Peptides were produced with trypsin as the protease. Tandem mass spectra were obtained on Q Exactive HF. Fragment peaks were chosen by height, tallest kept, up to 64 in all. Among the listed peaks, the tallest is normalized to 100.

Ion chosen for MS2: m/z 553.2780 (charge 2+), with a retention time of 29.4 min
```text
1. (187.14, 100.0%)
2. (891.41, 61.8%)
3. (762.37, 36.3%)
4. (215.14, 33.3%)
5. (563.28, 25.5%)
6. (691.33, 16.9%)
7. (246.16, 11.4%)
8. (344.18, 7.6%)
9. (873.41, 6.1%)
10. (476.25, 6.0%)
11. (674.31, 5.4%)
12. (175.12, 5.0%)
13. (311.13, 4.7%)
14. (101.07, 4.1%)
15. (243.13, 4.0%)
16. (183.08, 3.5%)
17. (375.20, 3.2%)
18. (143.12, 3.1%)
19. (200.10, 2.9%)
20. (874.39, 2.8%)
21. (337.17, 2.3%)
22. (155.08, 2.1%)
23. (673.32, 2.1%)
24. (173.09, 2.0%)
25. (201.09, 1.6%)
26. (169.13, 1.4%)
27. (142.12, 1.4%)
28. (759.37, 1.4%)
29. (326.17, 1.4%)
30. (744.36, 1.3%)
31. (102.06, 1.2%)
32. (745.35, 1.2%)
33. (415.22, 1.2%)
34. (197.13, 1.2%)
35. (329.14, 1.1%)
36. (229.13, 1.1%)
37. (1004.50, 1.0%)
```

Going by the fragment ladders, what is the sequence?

With a charge of 2+, the precursor at m/z 553.2780 amounts to 1104.541 Da as a neutral molecule.

y fragments, read from the C-terminus, starting with one water and one proton (19.018):
y1 175.12: +156.10 = R
y2 246.16: +71.04 = A
y3 375.20: +129.04 = E
y4 476.25: +101.05 = T
y5 563.28: +87.03 = S
y6 691.33: +128.05 = Q
y7 762.37: +71.04 = A
y8 891.41: +129.04 = E
y9 1004.50: +113.09 = L/I
Going from the last y ion to the whole peptide (MH+): 101.05 = T

The b ladder begins at 1.007 (a proton) and is read from the N-terminus:
b2 215.14: +214.13 = possibly L/I + T (order not shown)
b3 344.18: +129.04 = E
b4 415.22: +71.04 = A

The matched peptide reads TLEAQSTEAR and has a calculated mass of 1104.541 Da. The ladders do not distinguish L from I.

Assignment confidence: high, 99%
Fragment annotation:
187.14  a2
891.41  y8
762.37  y7
215.14  b2
563.28  y5
691.33  y6
246.16  y2
344.18  b3
873.41  y8-H2O
476.25  y4
674.31  y6-NH3
175.12  y1
311.13  EAQ-H2O internal
101.07  Imm-Q
243.13  LE internal
183.08  EA-H2O internal
375.20  y3
200.10  AQ internal
874.39  y8-NH3
337.17  y6-H2O^2+
673.32  y6-H2O
173.09  EA-CO internal
201.09  EA internal
326.17  b3-H2O
744.36  y7-H2O
102.06  Imm-E
745.35  y7-NH3
415.22  b4
197.13  b2-H2O
329.14  EAQ internal
229.13  y2-NH3
1004.50  y9